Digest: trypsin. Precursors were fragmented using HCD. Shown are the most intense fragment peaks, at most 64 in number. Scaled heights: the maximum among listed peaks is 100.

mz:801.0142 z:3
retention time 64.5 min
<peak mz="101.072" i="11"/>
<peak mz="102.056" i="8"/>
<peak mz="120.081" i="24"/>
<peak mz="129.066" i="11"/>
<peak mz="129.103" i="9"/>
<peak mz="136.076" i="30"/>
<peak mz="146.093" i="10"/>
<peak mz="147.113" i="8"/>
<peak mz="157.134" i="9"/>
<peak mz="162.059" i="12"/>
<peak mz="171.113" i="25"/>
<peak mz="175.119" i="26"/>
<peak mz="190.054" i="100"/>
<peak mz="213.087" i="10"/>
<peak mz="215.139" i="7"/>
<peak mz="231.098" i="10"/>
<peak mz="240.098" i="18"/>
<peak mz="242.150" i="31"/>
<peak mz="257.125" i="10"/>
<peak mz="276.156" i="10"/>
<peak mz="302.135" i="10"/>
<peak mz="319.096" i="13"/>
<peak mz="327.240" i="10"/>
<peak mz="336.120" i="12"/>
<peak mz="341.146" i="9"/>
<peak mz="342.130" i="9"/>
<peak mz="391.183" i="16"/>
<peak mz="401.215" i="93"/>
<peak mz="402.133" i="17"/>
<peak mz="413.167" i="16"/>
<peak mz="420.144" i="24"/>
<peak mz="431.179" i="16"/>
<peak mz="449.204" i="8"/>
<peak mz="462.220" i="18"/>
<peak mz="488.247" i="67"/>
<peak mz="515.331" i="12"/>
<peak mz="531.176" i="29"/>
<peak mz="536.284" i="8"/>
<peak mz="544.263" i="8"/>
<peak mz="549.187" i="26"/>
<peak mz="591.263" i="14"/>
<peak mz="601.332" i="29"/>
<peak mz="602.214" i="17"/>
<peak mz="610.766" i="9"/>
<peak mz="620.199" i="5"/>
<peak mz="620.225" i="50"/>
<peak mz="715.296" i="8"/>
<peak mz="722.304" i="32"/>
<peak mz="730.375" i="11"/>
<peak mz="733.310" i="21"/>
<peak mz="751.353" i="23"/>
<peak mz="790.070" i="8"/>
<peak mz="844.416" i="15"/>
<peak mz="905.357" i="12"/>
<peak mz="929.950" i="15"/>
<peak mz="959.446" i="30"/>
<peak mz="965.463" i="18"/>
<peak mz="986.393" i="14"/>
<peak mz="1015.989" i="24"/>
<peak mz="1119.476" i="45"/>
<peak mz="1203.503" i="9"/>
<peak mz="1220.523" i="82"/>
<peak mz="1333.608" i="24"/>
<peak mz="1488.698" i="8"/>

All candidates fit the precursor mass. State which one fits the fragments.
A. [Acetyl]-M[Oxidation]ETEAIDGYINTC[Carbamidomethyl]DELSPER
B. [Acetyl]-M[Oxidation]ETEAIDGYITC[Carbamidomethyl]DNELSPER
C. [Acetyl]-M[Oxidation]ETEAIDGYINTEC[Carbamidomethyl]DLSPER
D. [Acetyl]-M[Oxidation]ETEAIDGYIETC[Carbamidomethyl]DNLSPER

[Acetyl]-M[Oxidation]ETEAIDGYITC[Carbamidomethyl]DNELSPER, candidate B.

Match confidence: 99%
Marked peaks: 102.06: Imm-E, 136.08: Imm-Y, 162.06: a1, 175.12: y1, 190.05: b1, 213.09: ET-H2O internal, 215.14: IT internal, 231.10: ET internal, 302.14: TEA internal, 319.10: b2, 336.12: DGY internal, 401.22: y3, 402.13: b3-H2O, 420.14: b3, 431.18: ETEA internal, 449.20: IDGY internal, 488.25: y4, 531.18: b4-H2O, 549.19: b4, 601.33: y5, 602.21: b5-H2O, 610.77: y10++, 620.23: b5, 715.30: b6-H2O, 730.38: y6, 733.31: b6, 844.42: y7, 905.36: b8, 959.45: y8, 1119.48: y9, 1203.50: y10-NH3, 1220.52: y10, 1333.61: y11